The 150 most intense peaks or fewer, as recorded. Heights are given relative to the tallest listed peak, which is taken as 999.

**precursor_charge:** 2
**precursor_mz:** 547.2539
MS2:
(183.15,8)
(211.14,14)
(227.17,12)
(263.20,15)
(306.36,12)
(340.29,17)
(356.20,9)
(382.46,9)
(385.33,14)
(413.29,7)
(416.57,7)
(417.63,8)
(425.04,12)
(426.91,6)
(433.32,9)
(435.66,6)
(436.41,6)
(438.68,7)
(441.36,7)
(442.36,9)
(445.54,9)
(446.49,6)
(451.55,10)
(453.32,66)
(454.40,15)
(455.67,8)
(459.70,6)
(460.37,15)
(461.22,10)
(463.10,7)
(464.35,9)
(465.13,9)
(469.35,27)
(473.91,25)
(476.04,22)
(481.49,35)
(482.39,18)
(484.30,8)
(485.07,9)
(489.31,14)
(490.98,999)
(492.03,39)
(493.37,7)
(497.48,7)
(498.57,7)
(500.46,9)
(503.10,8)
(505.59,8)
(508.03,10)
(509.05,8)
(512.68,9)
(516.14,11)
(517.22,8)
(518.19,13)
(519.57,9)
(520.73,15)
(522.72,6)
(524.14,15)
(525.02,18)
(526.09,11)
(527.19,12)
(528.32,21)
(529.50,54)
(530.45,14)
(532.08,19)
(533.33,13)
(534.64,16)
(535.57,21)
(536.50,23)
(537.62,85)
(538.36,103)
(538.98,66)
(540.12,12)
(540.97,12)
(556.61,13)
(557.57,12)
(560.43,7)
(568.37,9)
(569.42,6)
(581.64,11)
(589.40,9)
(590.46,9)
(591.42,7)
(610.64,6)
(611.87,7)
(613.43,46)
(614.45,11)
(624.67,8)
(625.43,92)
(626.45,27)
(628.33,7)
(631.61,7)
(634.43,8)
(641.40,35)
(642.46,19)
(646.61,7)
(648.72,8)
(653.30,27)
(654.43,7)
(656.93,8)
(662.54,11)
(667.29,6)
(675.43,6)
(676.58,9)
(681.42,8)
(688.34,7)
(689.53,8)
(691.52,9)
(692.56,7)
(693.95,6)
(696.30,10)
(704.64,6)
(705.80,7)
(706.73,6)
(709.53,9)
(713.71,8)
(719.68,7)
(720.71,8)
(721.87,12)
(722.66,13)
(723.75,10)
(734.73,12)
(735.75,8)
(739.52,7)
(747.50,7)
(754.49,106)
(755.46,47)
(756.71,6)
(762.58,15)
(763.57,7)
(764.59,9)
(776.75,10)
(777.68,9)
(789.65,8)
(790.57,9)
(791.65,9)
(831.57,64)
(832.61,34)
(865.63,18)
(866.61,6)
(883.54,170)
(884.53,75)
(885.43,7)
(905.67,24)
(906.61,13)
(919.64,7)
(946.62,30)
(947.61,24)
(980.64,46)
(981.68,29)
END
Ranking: {"LPEEGDFMR": "99%"}
Mods: none | Chemical formula: C47H72N12O16S | Calculated mass: 1092.4910 Da | Error: +2.1 ppm | Share of listed intensity explained: 53% | Order taken from the database: G5-D6, F7-R9
Assigned peaks:
453.32	y3
625.43	y5
754.49	y6
883.54	y7
980.64	y8
490.98	y8^2
469.35	b4
641.40	b6
613.43	a6
538.36	precursor-H2O^2
454.40	y3+i
626.45	y5+i
642.46	b6+i
755.46	y6+i
884.53	y7+i
981.68	y8+i

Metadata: The sample was prepared from Selaginella moellendorffii. Sample details: run type: fraction series; material: green tissue; extract: native protein extract, size exclusion chromatography; fraction: SEC fraction 26. The peptides result from digestion with trypsin. The experiment used Orbitrap Fusion Lumos as its mass spectrometer. Fragment masses are of low resolution, good to about 0.5 m/z.